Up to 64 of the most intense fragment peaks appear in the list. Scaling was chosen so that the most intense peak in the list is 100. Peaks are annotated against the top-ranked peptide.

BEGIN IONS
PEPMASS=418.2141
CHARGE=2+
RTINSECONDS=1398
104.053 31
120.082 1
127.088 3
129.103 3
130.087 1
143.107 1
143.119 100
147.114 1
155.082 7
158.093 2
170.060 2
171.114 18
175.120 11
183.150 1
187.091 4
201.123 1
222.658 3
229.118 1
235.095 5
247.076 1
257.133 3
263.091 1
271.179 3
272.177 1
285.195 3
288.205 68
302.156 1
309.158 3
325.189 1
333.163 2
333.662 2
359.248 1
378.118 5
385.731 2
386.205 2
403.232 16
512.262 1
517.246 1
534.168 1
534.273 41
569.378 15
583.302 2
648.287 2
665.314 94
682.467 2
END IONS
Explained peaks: 175.120 (y1 +R) | 288.205 (y2 +L) | 403.232 (y3 +D) | 534.273 (y4 +M) | 665.314 (y5 +M) | 333.163 (y5++) | 171.114 (b2 +GI) | 302.156 (b3 +M) | 158.093 (y1-NH3) | 271.179 (y2-NH3) | 386.205 (y3-NH3) | 517.246 (y4-NH3) | 648.287 (y5-NH3) | 143.119 (a2) | 201.123 (internal DL-CO) | 229.118 (internal DL) | 235.095 (internal MM-CO) | 247.076 (internal MD) | 263.091 (internal MM) | 378.118 (internal MMD) | 104.053 (M immonium)
Peptide: GIMMDLR
Est. probability: 0.99
Other candidates: none
PTMs: none; Chemical formula: C34H62N10O10S2; From protein: Uroporphyrinogen decarboxylase (DEACI_1430, A0A8S0XW31); Residues: 204-210; Order taken from the database: G1-I2

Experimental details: Source species: Acididesulfobacillus acetoxydans. Sample conditions: strain: DSM 29876; material: cells; medium: anoxic basal medium with glycerol and yeast extract; time: mid-exponential phase; treatment: nitrate as electron acceptor (20 mM nitrate). The sample was digested using trypsin. Fragmentation by HCD; spectra measured on Orbitrap Exploris 480.